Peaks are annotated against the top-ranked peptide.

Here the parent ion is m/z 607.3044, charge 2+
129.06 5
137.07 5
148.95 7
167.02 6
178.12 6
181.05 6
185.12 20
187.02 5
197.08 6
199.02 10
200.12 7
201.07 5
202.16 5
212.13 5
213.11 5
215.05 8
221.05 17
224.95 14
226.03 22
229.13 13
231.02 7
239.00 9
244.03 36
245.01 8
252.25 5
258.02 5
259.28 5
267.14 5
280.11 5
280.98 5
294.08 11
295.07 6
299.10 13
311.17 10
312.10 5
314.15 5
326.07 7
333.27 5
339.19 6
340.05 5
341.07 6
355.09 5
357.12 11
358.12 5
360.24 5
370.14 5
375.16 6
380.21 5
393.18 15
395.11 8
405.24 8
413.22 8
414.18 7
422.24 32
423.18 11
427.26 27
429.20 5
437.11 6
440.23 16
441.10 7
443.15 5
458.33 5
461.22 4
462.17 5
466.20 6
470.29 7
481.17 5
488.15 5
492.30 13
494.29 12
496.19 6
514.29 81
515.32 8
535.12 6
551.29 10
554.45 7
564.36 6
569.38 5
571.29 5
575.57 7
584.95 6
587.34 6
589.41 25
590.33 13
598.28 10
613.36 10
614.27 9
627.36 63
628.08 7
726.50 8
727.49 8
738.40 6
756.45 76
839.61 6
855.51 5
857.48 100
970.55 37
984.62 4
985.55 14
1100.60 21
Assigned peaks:
  185.12 y1 +R(+10.01)
  370.14 y3 +GQ
  427.26 y4 +G
  514.29 y5 +S
  627.36 y6 +L
  756.45 y7 +E
  857.48 y8 +T
  970.55 y9 +L
  244.03 b2 +EN
  357.12 b3 +L
  458.33 b4 +T
  587.34 b5 +E
  496.19 y5-H2O
  738.40 y7-H2O
  226.03 b2-H2O
  339.19 b3-H2O
  440.23 b4-H2O
  569.38 b5-H2O
  598.28 precursor-H2O^2+
  515.32 y5 iso1
Sequence: ENLTELSGGQR(+10.01) (prob. 99%)
Chemical formula: C42[13C]6H82N12[15N]4O20
Matched intensity: 46%
Protein: Structural maintenance of chromosomes protein 2 (SMC2, O95347)
Protein positions: 1080-1090
Neutral mass: 1212.594 Da
Residues whose order the peaks leave open: E1-N2, G9-Q10

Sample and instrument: Species sampled: Homo sapiens. Recorded for this sample: strain: HEK293 Flp-In T-REx; material: whole cell lysate; medium: SILAC DMEM high glucose with 10% dialyzed FBS; time: 72 h after siRNA transfection; silac mix: TRABD siRNA versus non-targeting siRNA. Proteolysis: trypsin. The spectra come from Orbitrap Ascend, and fragmentation was by HCD. Fragment tolerance: 0.5 m/z.